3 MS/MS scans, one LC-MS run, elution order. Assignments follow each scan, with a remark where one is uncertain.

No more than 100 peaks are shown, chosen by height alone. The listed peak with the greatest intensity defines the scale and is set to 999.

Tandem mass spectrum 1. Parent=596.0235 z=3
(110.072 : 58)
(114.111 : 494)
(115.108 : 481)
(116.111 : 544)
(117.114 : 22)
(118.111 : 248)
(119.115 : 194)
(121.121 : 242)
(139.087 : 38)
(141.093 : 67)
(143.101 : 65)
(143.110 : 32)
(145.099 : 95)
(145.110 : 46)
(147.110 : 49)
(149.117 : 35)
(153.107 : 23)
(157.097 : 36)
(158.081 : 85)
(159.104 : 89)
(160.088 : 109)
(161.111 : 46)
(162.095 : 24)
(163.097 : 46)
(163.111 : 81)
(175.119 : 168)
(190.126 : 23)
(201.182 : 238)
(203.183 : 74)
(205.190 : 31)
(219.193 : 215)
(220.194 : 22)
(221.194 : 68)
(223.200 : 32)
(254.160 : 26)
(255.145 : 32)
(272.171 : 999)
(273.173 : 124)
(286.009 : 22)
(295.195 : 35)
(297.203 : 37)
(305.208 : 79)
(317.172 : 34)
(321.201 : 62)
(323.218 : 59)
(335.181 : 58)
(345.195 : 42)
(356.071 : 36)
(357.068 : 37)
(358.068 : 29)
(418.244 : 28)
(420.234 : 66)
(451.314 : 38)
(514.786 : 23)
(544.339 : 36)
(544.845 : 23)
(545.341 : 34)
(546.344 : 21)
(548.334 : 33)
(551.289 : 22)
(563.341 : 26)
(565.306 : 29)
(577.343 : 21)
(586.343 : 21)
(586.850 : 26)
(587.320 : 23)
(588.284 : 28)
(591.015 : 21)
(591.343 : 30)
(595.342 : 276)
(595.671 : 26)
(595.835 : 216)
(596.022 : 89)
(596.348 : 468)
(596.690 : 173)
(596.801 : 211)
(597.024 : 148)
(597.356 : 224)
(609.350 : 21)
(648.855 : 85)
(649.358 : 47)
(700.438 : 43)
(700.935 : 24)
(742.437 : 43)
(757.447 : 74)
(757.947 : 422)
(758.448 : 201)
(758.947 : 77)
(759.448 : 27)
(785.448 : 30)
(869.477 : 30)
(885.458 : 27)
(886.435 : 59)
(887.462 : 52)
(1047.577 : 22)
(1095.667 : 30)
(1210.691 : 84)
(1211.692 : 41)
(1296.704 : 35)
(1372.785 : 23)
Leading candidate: unidentified

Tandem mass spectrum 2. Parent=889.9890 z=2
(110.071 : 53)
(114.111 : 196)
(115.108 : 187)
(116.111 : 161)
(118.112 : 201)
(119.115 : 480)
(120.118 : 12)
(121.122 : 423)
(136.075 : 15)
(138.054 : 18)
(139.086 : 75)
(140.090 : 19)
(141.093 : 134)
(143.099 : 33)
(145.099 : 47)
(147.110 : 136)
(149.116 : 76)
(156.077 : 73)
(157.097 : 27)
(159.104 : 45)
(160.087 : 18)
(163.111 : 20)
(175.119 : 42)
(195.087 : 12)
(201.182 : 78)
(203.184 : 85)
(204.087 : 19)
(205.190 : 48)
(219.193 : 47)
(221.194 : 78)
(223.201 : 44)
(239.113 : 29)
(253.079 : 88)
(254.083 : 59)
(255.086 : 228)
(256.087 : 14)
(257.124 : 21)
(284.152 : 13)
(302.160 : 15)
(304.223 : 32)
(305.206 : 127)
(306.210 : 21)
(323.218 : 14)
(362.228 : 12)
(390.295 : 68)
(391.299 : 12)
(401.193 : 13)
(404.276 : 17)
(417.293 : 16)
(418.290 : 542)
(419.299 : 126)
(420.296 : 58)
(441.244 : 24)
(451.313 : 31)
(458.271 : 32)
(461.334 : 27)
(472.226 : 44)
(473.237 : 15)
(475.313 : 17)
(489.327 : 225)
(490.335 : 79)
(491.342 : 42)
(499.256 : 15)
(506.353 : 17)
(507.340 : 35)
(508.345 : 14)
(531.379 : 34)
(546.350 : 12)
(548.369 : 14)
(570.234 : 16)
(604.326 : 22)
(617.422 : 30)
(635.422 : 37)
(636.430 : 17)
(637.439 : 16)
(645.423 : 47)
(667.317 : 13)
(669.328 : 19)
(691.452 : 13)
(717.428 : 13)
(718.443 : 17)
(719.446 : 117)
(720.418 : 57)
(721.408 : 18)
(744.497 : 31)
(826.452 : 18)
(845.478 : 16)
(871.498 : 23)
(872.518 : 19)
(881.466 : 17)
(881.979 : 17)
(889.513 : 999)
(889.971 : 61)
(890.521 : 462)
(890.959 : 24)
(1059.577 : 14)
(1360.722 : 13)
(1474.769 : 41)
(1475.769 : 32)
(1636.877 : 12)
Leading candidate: (+304.21)-NANLQVDYVPSVR
Conf.: strong, 90%
Explained peaks: y1 = 175.119, y4 = 458.271, y6 = 720.418, y12 = 1360.722, b3 = 604.326, b4 = 717.428, b5 = 845.478, b7 = 1059.577, y4-NH3 = 441.244, parent-NH3^2 = 881.466, Y immonium = 136.075, reporter ion = 114.111, reporter ion = 115.108, reporter ion = 116.111, reporter ion = 118.112, reporter ion = 119.115, reporter ion = 120.118, reporter ion = 121.122

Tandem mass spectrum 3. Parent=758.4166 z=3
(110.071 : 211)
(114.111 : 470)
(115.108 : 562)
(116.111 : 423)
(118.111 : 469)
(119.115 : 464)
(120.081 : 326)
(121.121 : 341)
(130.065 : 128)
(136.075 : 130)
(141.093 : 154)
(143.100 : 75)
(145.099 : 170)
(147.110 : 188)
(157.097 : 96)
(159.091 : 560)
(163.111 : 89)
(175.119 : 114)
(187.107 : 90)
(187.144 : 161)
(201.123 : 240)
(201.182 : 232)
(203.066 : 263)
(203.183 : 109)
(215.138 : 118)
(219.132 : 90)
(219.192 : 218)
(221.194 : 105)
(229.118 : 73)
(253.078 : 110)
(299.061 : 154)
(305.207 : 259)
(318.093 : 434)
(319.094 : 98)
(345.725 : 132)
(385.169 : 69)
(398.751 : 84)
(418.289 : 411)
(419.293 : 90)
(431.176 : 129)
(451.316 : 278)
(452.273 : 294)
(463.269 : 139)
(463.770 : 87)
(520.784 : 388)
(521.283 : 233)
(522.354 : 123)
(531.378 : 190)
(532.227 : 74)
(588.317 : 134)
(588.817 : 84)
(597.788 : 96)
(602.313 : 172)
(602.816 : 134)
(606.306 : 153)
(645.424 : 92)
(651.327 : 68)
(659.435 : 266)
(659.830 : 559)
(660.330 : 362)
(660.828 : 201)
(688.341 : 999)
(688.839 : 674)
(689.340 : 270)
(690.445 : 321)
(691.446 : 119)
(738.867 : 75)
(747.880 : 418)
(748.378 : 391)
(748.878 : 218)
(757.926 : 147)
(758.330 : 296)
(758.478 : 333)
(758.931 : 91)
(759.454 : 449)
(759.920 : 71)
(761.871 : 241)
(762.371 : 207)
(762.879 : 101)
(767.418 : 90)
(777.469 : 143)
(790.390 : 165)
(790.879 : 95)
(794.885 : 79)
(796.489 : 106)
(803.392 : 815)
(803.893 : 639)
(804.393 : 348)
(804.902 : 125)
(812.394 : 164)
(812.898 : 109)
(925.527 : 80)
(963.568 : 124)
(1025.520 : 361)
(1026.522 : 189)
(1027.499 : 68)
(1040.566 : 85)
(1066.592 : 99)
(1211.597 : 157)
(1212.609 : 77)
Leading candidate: (+304.21)-FSLDSGNWVSVSPAAK(+304.21)
Conf.: very strong, 99%
Explained peaks: y1 = 451.316, y2 = 522.354, y4 = 690.445, y4^2 = 345.725, y5 = 777.469, y7 = 963.568, b1 = 452.273, b4 = 767.418, b7 = 1025.520, b8 = 1211.597, W immonium = 159.091, reporter ion = 114.111, reporter ion = 115.108, reporter ion = 116.111, reporter ion = 118.111, reporter ion = 119.115, reporter ion = 121.121, y4+i = 691.446, b7+i = 1026.522, b8+i = 1212.609

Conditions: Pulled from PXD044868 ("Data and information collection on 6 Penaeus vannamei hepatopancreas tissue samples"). Organism: Penaeus vannamei. Experimental condition: material: hepatopancreas; treatment: white spot syndrome virus infection; time: 12 h post infection. Digest: trypsin. Spectrometer: Q Exactive HF.